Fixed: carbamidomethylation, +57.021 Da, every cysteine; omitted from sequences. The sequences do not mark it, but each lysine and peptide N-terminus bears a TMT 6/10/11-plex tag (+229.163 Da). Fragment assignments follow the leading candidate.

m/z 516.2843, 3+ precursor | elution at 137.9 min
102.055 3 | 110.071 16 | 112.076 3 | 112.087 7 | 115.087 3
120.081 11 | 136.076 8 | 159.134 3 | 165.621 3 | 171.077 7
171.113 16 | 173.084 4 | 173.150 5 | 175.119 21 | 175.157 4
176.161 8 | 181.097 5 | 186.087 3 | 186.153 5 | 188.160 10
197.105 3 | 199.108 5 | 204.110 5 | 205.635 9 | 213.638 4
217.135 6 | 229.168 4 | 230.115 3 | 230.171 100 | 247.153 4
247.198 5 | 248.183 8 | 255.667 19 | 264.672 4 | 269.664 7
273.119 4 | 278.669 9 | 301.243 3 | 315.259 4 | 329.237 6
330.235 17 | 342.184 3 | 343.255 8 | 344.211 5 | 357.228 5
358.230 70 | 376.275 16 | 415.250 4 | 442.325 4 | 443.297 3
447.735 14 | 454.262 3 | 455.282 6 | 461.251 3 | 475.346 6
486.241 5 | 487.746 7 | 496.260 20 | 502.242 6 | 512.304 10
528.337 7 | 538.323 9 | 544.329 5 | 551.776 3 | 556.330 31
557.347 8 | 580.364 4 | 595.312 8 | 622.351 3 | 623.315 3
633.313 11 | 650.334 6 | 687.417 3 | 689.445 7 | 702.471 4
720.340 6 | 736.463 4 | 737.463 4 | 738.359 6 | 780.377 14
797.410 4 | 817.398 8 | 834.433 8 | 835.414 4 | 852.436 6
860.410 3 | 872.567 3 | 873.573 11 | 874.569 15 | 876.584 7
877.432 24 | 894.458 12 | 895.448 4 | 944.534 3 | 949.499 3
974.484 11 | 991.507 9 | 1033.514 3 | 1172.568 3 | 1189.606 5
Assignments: 175.12: y1 +R, 650.33: y5, 797.41: y6 +F, 894.46: y7 +P, 447.74: y7^2, 991.51: y8 +P, 496.26: y8^2, 1189.61: y10 +PT, 595.31: y10^2, 358.23: b1 +Q, 455.28: b2 +P, 556.33: b3 +T, 273.12: y2-NH3, 486.24: y4-NH3, 633.31: y5-NH3, 780.38: y6-NH3, 877.43: y7-NH3, 974.48: y8-NH3, 487.75: y8-NH3^2, 538.32: b3-H2O, 330.24: a1, 528.34: a3, 342.18: internal PPF, 112.09: imm R-NH3, 120.08: imm F, 230.17: intact tag
Proposed peptide: QPTPPFFGRDR, 0.99
Modified residues: only the fixed ones; Chemical formula: C68[13C]4H108N19[15N]O18; Calculated monoisotopic mass: 1545.8255 Da; Matched intensity: 50%

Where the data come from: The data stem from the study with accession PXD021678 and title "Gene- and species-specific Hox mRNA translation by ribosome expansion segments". In terms of species, the sample is from Mus musculus. The study asks how a stem-loop in the 5' UTR of mouse Hoxa9 mRNA recruits ribosomes through rRNA expansion segment ES9S. RNA-protein complexes were pulled down with 4xS1m-aptamer fusion RNAs (Hoxa9 elements P3 and P4 in C3H/10T1/2 cell lysate; Hoxa9 IRES180 and an unrelated viral IRES in E11.5 embryo lysate) against an aptamer-only control, and quantified by TMT 6plex. Digest: trypsin. Precursors were fragmented using HCD; instrument: LTQ Orbitrap Elite.